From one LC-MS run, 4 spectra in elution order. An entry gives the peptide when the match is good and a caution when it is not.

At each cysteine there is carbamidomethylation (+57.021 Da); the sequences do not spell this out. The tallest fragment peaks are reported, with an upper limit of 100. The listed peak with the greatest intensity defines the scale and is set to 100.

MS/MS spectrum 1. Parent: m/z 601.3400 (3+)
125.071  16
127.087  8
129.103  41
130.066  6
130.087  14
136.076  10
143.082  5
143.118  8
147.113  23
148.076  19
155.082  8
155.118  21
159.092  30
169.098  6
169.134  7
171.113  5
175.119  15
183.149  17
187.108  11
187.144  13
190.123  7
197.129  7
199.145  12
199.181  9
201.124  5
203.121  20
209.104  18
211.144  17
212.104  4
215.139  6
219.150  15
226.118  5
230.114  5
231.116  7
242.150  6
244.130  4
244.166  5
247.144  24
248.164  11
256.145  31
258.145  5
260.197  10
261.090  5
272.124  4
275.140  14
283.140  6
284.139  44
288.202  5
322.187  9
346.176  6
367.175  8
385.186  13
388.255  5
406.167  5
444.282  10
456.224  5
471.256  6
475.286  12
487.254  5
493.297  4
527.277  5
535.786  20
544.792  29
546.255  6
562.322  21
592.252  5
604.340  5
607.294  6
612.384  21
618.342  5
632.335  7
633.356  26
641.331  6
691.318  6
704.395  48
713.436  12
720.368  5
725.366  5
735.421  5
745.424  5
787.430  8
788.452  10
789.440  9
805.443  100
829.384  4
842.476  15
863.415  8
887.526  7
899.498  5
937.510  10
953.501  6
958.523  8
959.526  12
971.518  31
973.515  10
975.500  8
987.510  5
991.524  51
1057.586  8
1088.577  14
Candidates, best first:
  (ac)-FVRRIPWTAASSQLK 99%
Mods: acetylation on the N-terminus; Elemental formula: C83H132N24O21; Matched intensity: 41%; Organism: Homo sapiens; Order not shown by the fragments: F1-I5
Annotation:
* 129.103 = y1-H2O
* 130.087 = y1-NH3
* 147.113 = y1
* 159.092 = Imm-W
* 212.104 = internal-AAS-H2O
* 226.118 = internal-TAA-H2O
* 230.114 = internal-AAS
* 244.130 = internal-TAA
* 260.197 = y2
* 367.175 = internal-PWT-H2O
* 385.186 = internal-PWT
* 388.255 = y3
* 456.224 = internal-PWTA
* 475.286 = y4
* 487.254 = y9-H2O 2+
* 535.786 = y10-H2O 2+
* 544.792 = y10 2+
* 562.322 = y5
* 633.356 = y6
* 704.395 = y7
* 787.430 = y8-H2O
* 805.443 = y8
* 973.515 = y9-H2O
* 991.524 = y9
* 1088.577 = y10

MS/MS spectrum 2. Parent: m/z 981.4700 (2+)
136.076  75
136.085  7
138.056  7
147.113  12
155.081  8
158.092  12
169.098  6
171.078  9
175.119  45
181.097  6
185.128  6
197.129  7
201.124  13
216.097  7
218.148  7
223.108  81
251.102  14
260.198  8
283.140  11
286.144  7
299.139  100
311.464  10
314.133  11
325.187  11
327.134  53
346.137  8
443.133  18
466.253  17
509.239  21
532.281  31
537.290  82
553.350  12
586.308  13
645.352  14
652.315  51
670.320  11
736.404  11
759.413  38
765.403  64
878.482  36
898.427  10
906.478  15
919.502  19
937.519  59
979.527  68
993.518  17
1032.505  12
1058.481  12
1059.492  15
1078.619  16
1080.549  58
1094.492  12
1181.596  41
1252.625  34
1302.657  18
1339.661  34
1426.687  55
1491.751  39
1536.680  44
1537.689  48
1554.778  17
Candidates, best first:
  SYRQ(deam)SSATSSFGGLGGGSVR 85%
  SYR(cit)QSSATSSFGGLGGGSVR 5%
  SYRQSSATSSFGGLGGGSVR picked at isotope +1 5%
Mods: deamidation on Q4; Elemental formula: C81H128N26O31; Matched intensity: 34%; Organism: Homo sapiens; Order not shown by the fragments: S1-Y2, R3-Q4, G12-L14, G15-V19
Annotation for the leading candidate:
* 136.076 = Imm-Y
* 158.092 = y1-NH3
* 175.119 = y1
* 223.108 = a2
* 251.102 = b2
* 532.281 = y6
* 759.413 = y9
* 906.478 = y10
* 993.518 = y11
* 1080.549 = y12
* 1181.596 = y13
* 1252.625 = y14
* 1339.661 = y15
* 1426.687 = y16

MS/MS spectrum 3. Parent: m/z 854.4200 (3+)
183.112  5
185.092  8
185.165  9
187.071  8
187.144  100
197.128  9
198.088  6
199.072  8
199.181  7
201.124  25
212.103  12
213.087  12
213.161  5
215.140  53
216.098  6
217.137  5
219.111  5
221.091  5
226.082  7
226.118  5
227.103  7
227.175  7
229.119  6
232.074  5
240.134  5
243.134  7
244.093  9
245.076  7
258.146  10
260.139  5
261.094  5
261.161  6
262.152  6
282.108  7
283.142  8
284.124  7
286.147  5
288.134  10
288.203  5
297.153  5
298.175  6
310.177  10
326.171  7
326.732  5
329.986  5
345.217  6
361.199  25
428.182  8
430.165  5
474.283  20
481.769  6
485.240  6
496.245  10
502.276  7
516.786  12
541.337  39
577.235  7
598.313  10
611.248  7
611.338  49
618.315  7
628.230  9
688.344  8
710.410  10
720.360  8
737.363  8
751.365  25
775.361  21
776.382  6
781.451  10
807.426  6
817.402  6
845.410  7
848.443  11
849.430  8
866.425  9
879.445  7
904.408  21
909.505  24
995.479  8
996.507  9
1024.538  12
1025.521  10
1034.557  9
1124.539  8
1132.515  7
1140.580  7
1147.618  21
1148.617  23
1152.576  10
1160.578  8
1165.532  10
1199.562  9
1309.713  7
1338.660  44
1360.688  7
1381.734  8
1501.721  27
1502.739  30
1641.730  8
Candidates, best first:
  TLVGTWNTWYGEQDQAVHLWR picked at isotope +1 90%
Mods: none; Elemental formula: C118H166N32O33; Matched intensity: 36%; Organism: Homo sapiens; Order not shown by the fragments: T1-L2, V3-W9, G11-Q13, W20-R21
Annotation:
* 187.144 = a2
* 197.128 = b2-H2O
* 215.140 = b2
* 240.134 = internal-VGT-H2O
* 258.146 = internal-VGT
* 361.199 = y2
* 474.283 = y3
* 611.338 = y4
* 710.410 = y5
* 751.365 = y12 2+
* 781.451 = y6
* 909.505 = y7
* 1024.538 = y8
* 1338.660 = y11
* 1501.721 = y12

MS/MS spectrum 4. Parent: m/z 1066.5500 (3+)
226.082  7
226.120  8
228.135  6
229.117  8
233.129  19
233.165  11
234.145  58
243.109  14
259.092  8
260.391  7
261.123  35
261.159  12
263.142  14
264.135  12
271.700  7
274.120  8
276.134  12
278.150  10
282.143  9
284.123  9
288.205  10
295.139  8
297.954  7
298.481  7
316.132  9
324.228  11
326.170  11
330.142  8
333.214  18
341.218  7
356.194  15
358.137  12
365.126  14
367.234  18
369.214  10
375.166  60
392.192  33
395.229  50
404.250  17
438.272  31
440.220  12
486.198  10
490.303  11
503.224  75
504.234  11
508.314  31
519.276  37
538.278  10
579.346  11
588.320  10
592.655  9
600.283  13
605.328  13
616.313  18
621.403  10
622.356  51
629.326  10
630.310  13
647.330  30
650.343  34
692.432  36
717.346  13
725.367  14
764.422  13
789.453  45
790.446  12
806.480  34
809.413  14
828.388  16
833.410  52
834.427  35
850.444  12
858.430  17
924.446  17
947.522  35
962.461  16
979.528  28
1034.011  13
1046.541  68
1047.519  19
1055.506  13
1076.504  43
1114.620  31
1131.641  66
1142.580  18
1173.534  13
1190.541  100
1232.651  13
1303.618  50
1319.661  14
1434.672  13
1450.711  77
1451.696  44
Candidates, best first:
  ALPSPILNPDIPYNQLFINNEWQDAVSK picked at isotope +1 75%
  ALPSPILNPDIPYN(deam)QLFINNEWQDAVSK 10%
Organism: Homo sapiens
Annotation for the leading candidate:
* 234.145 = y2
* 264.135 = internal-PSP-H2O
* 282.143 = internal-PSP
* 324.228 = internal-PIL
* 326.170 = internal-PDI
* 333.214 = y3
* 341.218 = a4
* 356.194 = internal-NQL
* 358.137 = internal-NNE
* 369.214 = b4
* 375.166 = internal-PYN
* 395.229 = internal-LPSP
* 404.250 = y4
* 438.272 = internal-PILN
* 503.224 = internal-PYNQ
* 508.314 = internal-PSPIL
* 519.276 = y5
* 579.346 = b6
* 616.313 = internal-PYNQL
* 622.356 = internal-PSPILN
* 629.326 = y6-H2O
* 630.310 = y6-NH3
* 647.330 = y6
* 692.432 = b7
* 717.346 = y12-NH3 2+
* 789.453 = b8-NH3
* 806.480 = b8
* 833.410 = y7
* 962.461 = y8
* 1076.504 = y9
* 1114.620 = b11-NH3
* 1131.641 = b11
* 1173.534 = y10-NH3
* 1190.541 = y10
* 1303.618 = y11
* 1450.711 = y12

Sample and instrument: Sample: Homo sapiens. Recorded for this sample: material: colon mucosa biopsy (sigmoid); clinical group: healthy control; method: nanoLC C18, Q Exactive Plus, positive DDA, label-free. Dissociation method: HCD.